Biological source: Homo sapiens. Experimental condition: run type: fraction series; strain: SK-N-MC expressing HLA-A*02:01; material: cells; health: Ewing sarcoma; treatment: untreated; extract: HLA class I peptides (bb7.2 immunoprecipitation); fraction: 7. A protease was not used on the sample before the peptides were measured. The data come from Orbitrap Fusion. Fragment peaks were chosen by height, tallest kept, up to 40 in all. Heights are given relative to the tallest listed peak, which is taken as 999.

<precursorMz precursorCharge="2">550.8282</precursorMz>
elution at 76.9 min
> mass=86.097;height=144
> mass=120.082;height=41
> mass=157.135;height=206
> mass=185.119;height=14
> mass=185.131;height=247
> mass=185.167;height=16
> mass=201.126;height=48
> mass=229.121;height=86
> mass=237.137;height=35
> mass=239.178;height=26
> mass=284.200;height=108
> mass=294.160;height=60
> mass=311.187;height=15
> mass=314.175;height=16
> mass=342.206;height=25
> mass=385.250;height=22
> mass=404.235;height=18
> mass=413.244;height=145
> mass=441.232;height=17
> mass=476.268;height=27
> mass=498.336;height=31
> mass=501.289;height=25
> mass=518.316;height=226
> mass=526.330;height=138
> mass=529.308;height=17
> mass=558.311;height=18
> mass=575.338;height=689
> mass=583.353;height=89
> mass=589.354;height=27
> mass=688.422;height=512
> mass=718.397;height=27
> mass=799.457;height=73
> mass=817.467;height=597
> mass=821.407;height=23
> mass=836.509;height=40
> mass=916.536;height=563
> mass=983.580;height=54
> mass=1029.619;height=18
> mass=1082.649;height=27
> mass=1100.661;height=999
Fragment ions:
y4: 518.316
y5: 575.338
y6: 688.422
y7: 817.467
y8: 916.536
y9: 1029.619
b2: 185.131
b3: 284.200
b4: 413.244
b5: 526.330
b6: 583.353
b8: 836.509
b9: 983.580
y3-NH3: 404.235
y4-NH3: 501.289
y5-NH3: 558.311
y7-H2O: 799.457
a2: 157.135
a4: 385.250
a5: 498.336
precursor: 1100.661
internal VE-CO: 201.126
internal VE: 229.121
internal GPR: 311.187
internal LVE: 342.206
immonium L/I: 86.097
immonium F: 120.082
Peptide call: ALVEIGPRFV (99%)
Modifications: none
Molecular formula: C52H85N13O13
Theoretical neutral mass: 1099.6390 Da
Precursor error: +2.6 ppm
Explained intensity: 94%
Backbone bonds with an ion: 8 of 9
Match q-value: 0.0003
Protein: Ribosome biogenesis protein BRX1 homolog (BRIX1, Q8TDN6)
Location: 228-237
Precursor neutral mass: 1099.642 Da